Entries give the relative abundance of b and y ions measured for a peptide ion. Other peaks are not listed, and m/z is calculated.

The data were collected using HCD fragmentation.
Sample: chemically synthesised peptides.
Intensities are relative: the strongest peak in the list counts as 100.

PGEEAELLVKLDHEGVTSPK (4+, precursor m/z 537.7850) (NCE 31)
147.113/33 = y1+, 155.081/33 = b2+, 244.166/90 = y2+, 284.124/31 = b3+, 331.198/25 = y3+, 413.167/43 = b4+, 427.722/25 = y8++, 432.245/27 = y4+, 437.242/10 = y12+++, 474.937/10 = y13+++,
477.921/20 = b13+++, 484.204/33 = b5+, 512.631/24 = y14+++, 520.935/16 = b14+++, 531.314/8 = y5+, 533.793/27 = b10++, 539.942/20 = b15+++, 541.777/27 = y10++, 579.324/4 = y16+++, 588.335/84 = y6+,
590.335/4 = b11++, 605.825/92 = y11++, 613.246/92 = b6+, 622.339/8 = y17+++, 647.848/27 = b12++, 655.359/100 = y12++, 665.353/4 = y18+++, 684.360/24 = y19+++, 711.901/59 = y13++, 716.378/14 = b13++,
717.378/49 = y7+, 726.330/69 = b7+, 768.443/33 = y14++, 832.965/16 = y15++, 839.415/22 = b8+, 854.437/16 = y8+, 868.483/24 = y16++, 933.004/16 = y17++, 938.483/4 = b9+, 969.464/24 = y9+,
1082.548/27 = y10+, 1210.643/10 = y11+

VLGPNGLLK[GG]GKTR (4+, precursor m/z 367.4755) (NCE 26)
175.119/6 = y1+, 213.160/14 = b2+, 231.145/3 = y4++, 270.181/10 = b3+, 276.167/3 = y2+, 352.214/36 = y5++, 399.907/22 = y10+++, 404.262/3 = y3+, 408.756/100 = y6++, 418.914/10 = y11+++,
461.283/33 = y4+, 465.298/13 = y7++, 493.809/39 = y8++, 538.298/12 = b6+, 550.830/16 = y9++, 599.357/6 = y10++, 627.867/9 = y11++, 703.421/13 = y5+, 816.505/5 = y6+

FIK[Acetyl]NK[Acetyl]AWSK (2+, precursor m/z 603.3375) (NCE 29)
147.113/4 = y1+, 261.160/17 = b2+, 431.265/21 = b3+, 473.261/19 = y7++, 529.803/18 = y8++, 545.308/5 = b4+, 661.367/13 = y5+, 775.410/45 = y6+, 945.515/100 = y7+, 1058.599/6 = y8+

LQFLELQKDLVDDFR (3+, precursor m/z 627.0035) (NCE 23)
175.119/2 = y1+, 242.150/7 = b2+, 322.187/12 = y2+, 326.158/6 = y5++, 382.701/6 = y6++, 389.218/1 = b3+, 437.214/7 = y3+, 440.214/4 = y7++, 500.795/10 = b8++, 552.241/74 = y4+,
558.308/37 = b9++, 614.850/22 = b10++, 651.310/100 = y5+, 664.385/8 = b11++, 764.394/23 = y6+, 879.421/55 = y7+, 1000.583/9 = b8+, 1115.609/30 = b9+, 1228.694/8 = b10+